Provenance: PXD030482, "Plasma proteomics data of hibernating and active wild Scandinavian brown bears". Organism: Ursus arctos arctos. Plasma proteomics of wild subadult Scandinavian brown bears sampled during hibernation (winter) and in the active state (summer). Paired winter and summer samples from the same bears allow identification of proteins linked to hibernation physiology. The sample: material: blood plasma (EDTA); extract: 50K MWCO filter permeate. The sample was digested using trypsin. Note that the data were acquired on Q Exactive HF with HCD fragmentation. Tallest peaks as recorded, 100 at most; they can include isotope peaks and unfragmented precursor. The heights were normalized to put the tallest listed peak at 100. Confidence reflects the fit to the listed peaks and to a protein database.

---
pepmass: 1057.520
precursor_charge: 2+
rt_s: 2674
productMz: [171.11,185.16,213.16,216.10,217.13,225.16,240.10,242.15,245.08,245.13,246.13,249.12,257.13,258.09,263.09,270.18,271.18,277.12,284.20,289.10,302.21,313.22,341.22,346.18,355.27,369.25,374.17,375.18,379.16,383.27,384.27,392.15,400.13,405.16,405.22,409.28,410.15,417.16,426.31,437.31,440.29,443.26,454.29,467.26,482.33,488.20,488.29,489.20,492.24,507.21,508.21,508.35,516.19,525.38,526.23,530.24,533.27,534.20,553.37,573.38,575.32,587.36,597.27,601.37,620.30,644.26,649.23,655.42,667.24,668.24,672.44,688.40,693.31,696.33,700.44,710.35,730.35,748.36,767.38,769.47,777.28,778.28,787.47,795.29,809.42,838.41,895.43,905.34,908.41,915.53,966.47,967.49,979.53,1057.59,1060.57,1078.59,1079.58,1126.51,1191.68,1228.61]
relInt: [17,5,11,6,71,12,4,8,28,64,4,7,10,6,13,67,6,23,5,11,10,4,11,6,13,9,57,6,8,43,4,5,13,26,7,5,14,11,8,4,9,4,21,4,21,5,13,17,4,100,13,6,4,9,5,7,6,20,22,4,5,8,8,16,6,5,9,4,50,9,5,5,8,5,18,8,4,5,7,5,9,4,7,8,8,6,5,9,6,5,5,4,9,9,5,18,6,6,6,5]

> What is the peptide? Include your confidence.
GLVLVAFSQYLQQC[Carbamidomethyl]PFED (confidence 0.99)

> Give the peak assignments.
b2 (171.11) | internal LV-CO (185.16) | internal LV (213.16) | internal SQ (216.10) | internal PF-CO (217.13) | internal LQ (242.15) | y2-H2O (245.08) | internal PF (245.13) | internal PF isotope (246.13) | internal FE-CO (249.12) | internal QQ (257.13) | internal C[Carbamidomethyl]P (258.09) | y2 (263.09) | b3 (270.18) | b3 isotope (271.18) | internal FE (277.12) | internal LVA (284.20) | internal QC[Carbamidomethyl] (289.10) | a4 (355.27) | internal PFE (374.17) | internal PFE isotope (375.18) | internal SQY (379.16) | b4 (383.27) | b4 isotope (384.27) | y3-H2O (392.15) | internal C[Carbamidomethyl]PF (405.16) | internal QYL (405.22) | y3 (410.15) | internal QQC[Carbamidomethyl] (417.16) | b5 (482.33) | y4-H2O (489.20) | internal SQYL (492.24) | y4 (507.21) | y4 isotope (508.21) | a6 (525.38) | internal FSQY (526.23) | internal LQQC[Carbamidomethyl] (530.24) | internal QYLQ (533.27) | internal C[Carbamidomethyl]PFE (534.20) | b6 (553.37) | y5-H2O (649.23) | y5 (667.24) | y5 isotope (668.24) | a7 (672.44) | b7 (700.44) | b8-H2O (769.47) | y6-H2O (777.28) | y6-H2O isotope (778.28) | b8 (787.47) | y6 (795.29) | b9 (915.53) | b10-H2O (1060.57) | b10 (1078.59) | b11 (1191.68)

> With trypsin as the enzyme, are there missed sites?
None.

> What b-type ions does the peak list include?
b2, b3, b4, b5, b6, b7, b8, b9, b10 and b11.

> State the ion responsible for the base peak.
The ion y4 gives the peak at m/z 507.21; it corresponds to the last 4 residues (PFED), charge 1+.